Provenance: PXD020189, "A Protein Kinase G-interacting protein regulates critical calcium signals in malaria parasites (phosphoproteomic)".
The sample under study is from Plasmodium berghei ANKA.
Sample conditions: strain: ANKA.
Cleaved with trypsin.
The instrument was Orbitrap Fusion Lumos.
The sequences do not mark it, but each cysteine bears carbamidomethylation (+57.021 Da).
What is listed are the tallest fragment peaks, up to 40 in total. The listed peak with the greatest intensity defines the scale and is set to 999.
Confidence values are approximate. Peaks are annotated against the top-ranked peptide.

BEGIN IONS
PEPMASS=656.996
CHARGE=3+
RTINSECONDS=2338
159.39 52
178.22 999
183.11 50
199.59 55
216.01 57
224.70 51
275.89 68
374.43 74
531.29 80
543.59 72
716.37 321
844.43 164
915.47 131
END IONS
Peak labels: 531.29 is y4+, 716.37 is y6+, 844.43 is y7+, 915.47 is y8+
Peptide candidates:
1) VEGQGQVVEQAQGQVQER [0.60]